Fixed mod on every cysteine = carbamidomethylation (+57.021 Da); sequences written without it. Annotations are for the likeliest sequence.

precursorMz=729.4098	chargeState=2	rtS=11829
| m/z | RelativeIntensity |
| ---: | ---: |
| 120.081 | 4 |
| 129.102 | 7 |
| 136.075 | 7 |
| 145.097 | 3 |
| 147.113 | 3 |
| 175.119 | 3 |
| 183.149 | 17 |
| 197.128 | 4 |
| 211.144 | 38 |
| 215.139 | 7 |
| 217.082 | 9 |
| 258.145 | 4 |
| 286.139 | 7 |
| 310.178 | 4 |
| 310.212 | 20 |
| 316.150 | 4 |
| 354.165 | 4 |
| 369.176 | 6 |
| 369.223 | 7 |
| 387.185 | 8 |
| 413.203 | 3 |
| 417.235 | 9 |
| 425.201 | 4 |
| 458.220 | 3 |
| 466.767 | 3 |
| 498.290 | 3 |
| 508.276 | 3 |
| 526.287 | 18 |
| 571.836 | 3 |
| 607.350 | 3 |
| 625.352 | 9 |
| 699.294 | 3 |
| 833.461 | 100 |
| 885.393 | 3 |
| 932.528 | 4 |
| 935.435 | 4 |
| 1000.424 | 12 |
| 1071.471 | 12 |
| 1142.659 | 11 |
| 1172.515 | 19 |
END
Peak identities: 175.12 y1, 369.22 y3, 833.46 y9, 417.24 y9++, 932.53 y10, 466.77 y10++, 1142.66 y12, 571.84 y12++, 217.08 b2, 316.15 b3, 413.20 b4, 526.29 b5, 625.35 b6, 508.28 b5-H2O, 607.35 b6-H2O, 498.29 a5, 183.15 internal PL-CO, 197.13 internal VP, 211.14 internal PL, 310.21 internal VPL
Call: TDVPLVPGPAAAPPR (0.99)
Mods: none; Calculated monoisotopic mass: 1456.8038 Da; Precursor error: +0.8 ppm; Explained intensity: 69%; Neutral mass: 1456.805 Da

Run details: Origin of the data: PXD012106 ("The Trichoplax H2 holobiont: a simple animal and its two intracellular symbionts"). Sample from Trichoplax sp. H2. Sample details: material: whole animals. For digestion, trypsin was used. Run on Q Exactive, fragmented with HCD.